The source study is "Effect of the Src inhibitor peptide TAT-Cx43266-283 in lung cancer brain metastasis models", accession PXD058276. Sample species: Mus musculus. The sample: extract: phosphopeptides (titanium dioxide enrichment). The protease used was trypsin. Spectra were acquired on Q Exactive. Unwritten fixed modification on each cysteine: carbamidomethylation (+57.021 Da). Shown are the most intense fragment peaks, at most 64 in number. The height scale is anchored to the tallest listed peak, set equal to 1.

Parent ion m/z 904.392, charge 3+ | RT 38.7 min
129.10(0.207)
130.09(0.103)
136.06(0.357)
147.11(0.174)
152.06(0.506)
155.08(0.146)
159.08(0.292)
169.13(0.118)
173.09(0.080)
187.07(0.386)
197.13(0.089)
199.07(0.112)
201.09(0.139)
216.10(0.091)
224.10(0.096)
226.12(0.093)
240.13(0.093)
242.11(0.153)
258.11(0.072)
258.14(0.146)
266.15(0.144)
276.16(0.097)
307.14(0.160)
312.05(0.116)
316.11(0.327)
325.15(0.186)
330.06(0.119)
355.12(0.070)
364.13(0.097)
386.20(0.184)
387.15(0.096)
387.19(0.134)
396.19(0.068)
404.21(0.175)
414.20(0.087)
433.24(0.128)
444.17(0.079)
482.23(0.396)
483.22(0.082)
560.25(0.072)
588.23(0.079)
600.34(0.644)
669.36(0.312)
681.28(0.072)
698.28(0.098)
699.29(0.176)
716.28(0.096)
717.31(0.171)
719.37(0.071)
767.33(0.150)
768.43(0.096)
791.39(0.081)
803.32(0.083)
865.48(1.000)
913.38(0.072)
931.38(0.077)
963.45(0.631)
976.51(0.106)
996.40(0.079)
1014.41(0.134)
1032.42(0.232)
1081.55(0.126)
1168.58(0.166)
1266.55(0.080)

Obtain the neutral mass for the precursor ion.
2710.154 Da, calculated as (m/z − 1.00728) × 3.

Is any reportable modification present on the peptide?
Yes. On the peptide: phosphorylation on S22.

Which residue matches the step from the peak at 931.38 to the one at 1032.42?
Subtraction gives 101.04, which matches the residue mass of threonine (T) (101.05).

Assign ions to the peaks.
{"129.10": "y1-H2O", "130.09": "y1-NH3", "147.11": "y1", "155.08": "internal PG", "159.08": "a2", "169.13": "internal PV-CO", "173.09": "internal TA", "187.07": "b2", "197.13": "internal PV", "201.09": "internal AE", "216.10": "internal SQ", "224.10": "internal PGS-H2O", "242.11": "internal PGS", "258.11": "internal QE", "258.14": "y2-H2O", "276.16": "y2", "316.11": "b3", "364.13": "internal PVS(ph)", "386.20": "y3-H2O", "387.15": "b4", "387.19": "y3-NH3", "404.21": "y3", "414.20": "internal SQTP", "433.24": "y8-H3PO4²⁺", "444.17": "b5", "482.23": "y8²⁺", "560.25": "internal PVS(ph)PV", "588.23": "b7", "600.34": "y5", "669.36": "y6-H3PO4", "698.28": "b8-H2O", "716.28": "b8", "767.33": "y6", "768.43": "y7-H3PO4", "791.39": "y16-H3PO4²⁺", "803.32": "b9", "865.48": "y8-H3PO4", "931.38": "b10", "963.45": "y8", "1014.41": "b11-H2O", "1032.42": "b11", "1081.55": "y10-H3PO4", "1168.58": "y11-H3PO4", "1266.55": "y11"}

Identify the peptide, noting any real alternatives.
  DAEAGGSQSQTPGSTASSEPVS(ph)PVQEK	high, 99%

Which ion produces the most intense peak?
m/z 865.48 = y8-H3PO4; the last 8 residues (PVSPVQEK), charge 1+ after loss of phosphoric acid.

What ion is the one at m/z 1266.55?
The identity of the m/z 1266.55 peak is y11: the last 11 residues (SSEPVSPVQEK), charge 1+.

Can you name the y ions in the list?
y1, y2, y3, y5, y6, y8 and y11.

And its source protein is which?
Rho GTPase-activating protein 32 (Arhgap32, Q811P8), residues 835 to 861.